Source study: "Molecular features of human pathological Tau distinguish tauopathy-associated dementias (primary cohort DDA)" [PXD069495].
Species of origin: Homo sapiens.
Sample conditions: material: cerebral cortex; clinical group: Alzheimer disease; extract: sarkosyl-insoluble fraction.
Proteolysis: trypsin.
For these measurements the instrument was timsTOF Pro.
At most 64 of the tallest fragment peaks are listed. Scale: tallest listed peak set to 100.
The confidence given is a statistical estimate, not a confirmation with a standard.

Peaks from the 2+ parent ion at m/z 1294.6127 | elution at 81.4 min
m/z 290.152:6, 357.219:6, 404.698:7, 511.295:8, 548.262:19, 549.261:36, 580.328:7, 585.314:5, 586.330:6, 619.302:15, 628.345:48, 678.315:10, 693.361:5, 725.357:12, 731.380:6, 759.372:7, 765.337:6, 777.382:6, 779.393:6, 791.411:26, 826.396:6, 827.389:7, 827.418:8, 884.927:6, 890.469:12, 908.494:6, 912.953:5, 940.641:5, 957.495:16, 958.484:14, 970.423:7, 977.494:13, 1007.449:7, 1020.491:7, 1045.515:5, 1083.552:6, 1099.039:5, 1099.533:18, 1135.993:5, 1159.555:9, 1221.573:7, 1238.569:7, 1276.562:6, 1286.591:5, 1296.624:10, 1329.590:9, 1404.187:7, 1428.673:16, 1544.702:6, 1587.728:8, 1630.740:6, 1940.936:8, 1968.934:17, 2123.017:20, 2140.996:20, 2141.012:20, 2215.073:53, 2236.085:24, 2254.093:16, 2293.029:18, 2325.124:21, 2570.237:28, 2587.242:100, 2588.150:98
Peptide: DLYANTVLSGGSTMYPGIADRMQK, 90%
PTMs: none | Calculated mass: 2587.2411 Da | Explained intensity: 6% | Taxon: Homo sapiens | Order not shown by the fragments: D1-Y3, A4-T6, G10-Q23
Ions assigned:
m/z 290.152:6 "n/a", 357.219:6 "n/a", 404.698:7 "n/a", 511.295:8 "n/a", 548.262:19 "n/a", 549.261:36 "n/a", 580.328:7 "n/a", 585.314:5 "n/a", 586.330:6 "n/a", 619.302:15 "n/a", 628.345:48 "n/a", 678.315:10 "b6", 693.361:5 "n/a", 725.357:12 "n/a", 731.380:6 "n/a", 759.372:7 "b7-H2O", 765.337:6 "n/a", 777.382:6 "b7", 779.393:6 "n/a", 791.411:26 "n/a", 826.396:6 "n/a", 827.389:7 "n/a", 827.418:8 "n/a", 884.927:6 "n/a", 890.469:12 "b8", 908.494:6 "n/a", 912.953:5 "n/a", 940.641:5 "n/a", 957.495:16 "n/a", 958.484:14 "n/a", 970.423:7 "n/a", 977.494:13 "b9", 1007.449:7 "n/a", 1020.491:7 "n/a", 1045.515:5 "n/a", 1083.552:6 "n/a", 1099.039:5 "y21++", 1099.533:18 "n/a", 1135.993:5 "n/a", 1159.555:9 "n/a", 1221.573:7 "b23++", 1238.569:7 "n/a", 1276.562:6 "n/a", 1286.591:5 "n/a", 1296.624:10 "n/a", 1329.590:9 "n/a", 1404.187:7 "n/a", 1428.673:16 "n/a", 1544.702:6 "n/a", 1587.728:8 "n/a", 1630.740:6 "n/a", 1940.936:8 "n/a", 1968.934:17 "n/a", 2123.017:20 "n/a", 2140.996:20 "n/a", 2141.012:20 "n/a", 2215.073:53 "n/a", 2236.085:24 "n/a", 2254.093:16 "n/a", 2293.029:18 "n/a", 2325.124:21 "n/a", 2570.237:28 "n/a", 2587.242:100 "n/a", 2588.150:98 "n/a"